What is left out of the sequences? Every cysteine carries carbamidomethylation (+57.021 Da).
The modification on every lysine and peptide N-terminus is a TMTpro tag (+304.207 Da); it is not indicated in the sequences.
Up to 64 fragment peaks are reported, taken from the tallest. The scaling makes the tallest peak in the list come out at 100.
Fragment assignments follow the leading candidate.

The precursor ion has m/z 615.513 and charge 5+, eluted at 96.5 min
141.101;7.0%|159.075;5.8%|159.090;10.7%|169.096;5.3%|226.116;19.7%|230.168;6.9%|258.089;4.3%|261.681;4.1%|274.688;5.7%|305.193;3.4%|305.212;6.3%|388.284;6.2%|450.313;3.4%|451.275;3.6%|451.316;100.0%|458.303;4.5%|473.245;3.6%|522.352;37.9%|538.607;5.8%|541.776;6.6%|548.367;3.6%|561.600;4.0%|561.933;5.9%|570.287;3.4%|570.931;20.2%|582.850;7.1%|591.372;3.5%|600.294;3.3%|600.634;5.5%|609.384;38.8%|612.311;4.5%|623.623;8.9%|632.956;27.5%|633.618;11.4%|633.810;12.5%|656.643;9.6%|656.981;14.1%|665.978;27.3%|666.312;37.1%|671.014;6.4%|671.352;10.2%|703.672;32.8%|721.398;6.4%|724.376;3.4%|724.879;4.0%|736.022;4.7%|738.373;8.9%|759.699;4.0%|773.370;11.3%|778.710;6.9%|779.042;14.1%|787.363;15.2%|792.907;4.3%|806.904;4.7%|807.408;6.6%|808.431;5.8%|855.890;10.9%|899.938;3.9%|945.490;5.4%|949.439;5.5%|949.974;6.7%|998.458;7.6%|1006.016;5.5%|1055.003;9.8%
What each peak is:
m/z 451.316: y1 +K
m/z 522.352: y2 +A
m/z 261.681: y2^2
m/z 609.384: y3 +S
m/z 305.193: y3^2
m/z 721.398: b4
m/z 808.431: b5 +S
m/z 945.490: b6 +H
m/z 473.245: b6^2
m/z 541.776: b7^2 +H
m/z 570.287: b8^2 +G
m/z 787.363: b12^2
m/z 855.890: b13^2 +H
m/z 570.931: b13^3
m/z 632.956: b14^3 +W
m/z 998.458: b15^2 +V
m/z 665.978: b15^3
m/z 1055.003: b16^2 +L
m/z 703.672: b16^3
m/z 736.022: b17^3 +P
m/z 759.699: b18^3 +A
m/z 778.710: b19^3 +G
m/z 591.372: y3-H2O
m/z 738.373: b12-H3PO4^2
m/z 806.904: b13-H3PO4^2
m/z 899.938: b14-H3PO4^2
m/z 1006.016: b16-H3PO4^2
m/z 141.101: internal PA-CO
m/z 159.075: internal SA
m/z 169.096: internal PA
m/z 226.116: internal PAG
m/z 159.090: immonium W
m/z 305.212: whole tag
m/z 666.312: b15^3+i
m/z 779.042: b19^3+i
m/z 807.408: b13-H3PO4^2+i
Ranking:
#1 LSSESHHGGS[+79.9663]PIHWVLPAGMSAK - 0.99
PTMs: phosphorylation on S10; Chemical formula: C121[13C]14H212N33[15N]4O40PS; Calculated monoisotopic mass: 3072.5502 Da; Backbone bonds with an ion: 16 of 22; Observed mass: 3072.529 Da; Order not shown by the fragments: L1-E4, G9-I12

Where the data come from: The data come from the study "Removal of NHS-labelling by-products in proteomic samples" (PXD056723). The study covers Homo sapiens and Bos taurus. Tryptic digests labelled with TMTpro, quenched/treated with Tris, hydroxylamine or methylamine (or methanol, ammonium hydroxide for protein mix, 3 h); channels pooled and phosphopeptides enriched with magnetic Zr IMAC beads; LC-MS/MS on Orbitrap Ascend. Recorded for this sample: strain: Expi293; material: cell line tryptic peptides; treatment: pooled quench conditions; extract: phosphopeptide enriched (Zr IMAC); pooled channels: Tris, hydroxylamine, methylamine quench. Cleaved with trypsin. MS2 spectra: HCD, acquired on Orbitrap Ascend.